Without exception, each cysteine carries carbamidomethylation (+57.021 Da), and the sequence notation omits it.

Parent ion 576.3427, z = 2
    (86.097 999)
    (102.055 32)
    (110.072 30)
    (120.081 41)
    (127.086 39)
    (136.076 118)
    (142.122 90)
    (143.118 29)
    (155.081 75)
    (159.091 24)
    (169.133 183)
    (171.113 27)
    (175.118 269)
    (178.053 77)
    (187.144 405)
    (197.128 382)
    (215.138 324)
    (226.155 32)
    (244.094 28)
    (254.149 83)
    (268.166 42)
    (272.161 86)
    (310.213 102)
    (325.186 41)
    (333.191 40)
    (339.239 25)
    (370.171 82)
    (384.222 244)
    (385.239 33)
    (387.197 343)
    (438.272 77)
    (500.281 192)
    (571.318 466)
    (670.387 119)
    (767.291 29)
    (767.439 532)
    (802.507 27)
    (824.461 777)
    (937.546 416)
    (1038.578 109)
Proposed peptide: ITLGPVAIPDR (confidence 99%)
Mods: none; Elemental formula: C52H90N14O15; Precursor error: -0.1 ppm; Explained intensity: 86%; Bond coverage: 8 of 10; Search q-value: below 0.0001; Protein match: Glyoxalase/bleomycin resistance protein/dioxygenase (RAM_10035, A0A9R0NTT7); Measured neutral mass: 1150.671 Da
Ions assigned: Imm-L/I = 86.097, int(GP-28) = 127.086, int(LG-28) = 143.118, int(GP) = 155.081, int(LG) = 171.113, y1 = 175.118, a2 = 187.144, b2-18 = 197.128, b2 = 215.138, int(GPV) = 254.149, int(LGP) = 268.166, int(TLG) = 272.161, b3-18 = 310.213, int(GPVA) = 325.186, y3-17 = 370.171, y7^2+ = 384.222, b4 = 385.239, y3 = 387.197, y4 = 500.281, y5 = 571.318, y6 = 670.387, y7 = 767.439, y8 = 824.461, y9 = 937.546

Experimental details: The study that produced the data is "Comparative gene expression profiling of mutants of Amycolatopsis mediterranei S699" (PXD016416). Sample: Amycolatopsis mediterranei S699. Conditions of this sample: material: cells. Protein cleavage by trypsin. The data come from Q Exactive.